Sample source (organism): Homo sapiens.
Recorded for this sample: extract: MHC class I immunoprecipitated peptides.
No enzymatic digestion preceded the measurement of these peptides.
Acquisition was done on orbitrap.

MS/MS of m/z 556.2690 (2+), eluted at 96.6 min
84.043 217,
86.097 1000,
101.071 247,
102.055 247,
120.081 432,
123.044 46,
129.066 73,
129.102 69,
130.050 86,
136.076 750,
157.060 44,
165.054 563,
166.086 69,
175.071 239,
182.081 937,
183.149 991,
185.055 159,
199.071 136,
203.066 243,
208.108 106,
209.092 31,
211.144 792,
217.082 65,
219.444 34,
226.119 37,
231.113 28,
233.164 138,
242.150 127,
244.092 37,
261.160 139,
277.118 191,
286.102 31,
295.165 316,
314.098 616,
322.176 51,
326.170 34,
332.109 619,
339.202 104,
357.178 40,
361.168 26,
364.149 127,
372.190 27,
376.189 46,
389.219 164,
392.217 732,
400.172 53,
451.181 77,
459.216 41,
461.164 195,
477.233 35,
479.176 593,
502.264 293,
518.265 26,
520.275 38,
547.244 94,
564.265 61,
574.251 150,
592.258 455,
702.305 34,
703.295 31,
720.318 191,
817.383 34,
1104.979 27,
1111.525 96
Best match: DSEFLQPLY
Estimated probability: 0.99
Chemical formula: C52H74N10O17; Calculated mass: 1110.5233 Da; Mass error: +0.1 ppm; Cleavages seen: 7 of 8; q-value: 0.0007; Species: Homo sapiens; Measured neutral mass: 1110.523 Da; Order not fixed by the main ion series: D1-S2
Peak labels: y1+ 182.081; y2+ 295.165; y3+ 392.217; y4+ 520.275; b2+ 203.066; b3+ 332.109; b4+ 479.176; b5+ 592.258; b6+ 720.318; y4-H2O+ 502.264; b2-H2O+ 185.055; b3-H2O+ 314.098; b4-H2O+ 461.164; b5-H2O+ 574.251; b6-H2O+ 702.305; b6-NH3+ 703.295; a2+ 175.071; a4+ 451.181; a5+ 564.265; precursor+ 1111.525; internal-PL-CO 183.149; internal-SE-H2O 199.071; internal-PL 211.144; internal-SE 217.082; internal-QP 226.119; internal-FL-CO 233.164; internal-LQ 242.150; internal-FL 261.160; internal-EF 277.118; internal-LQP 339.202; internal-SEF 364.149; internal-FLQ 389.219; internal-SEFL 477.233; immonium E-H2O 84.043; immonium L/I 86.097; immonium Q 101.071; immonium E 102.055; immonium F 120.081; immonium Y 136.076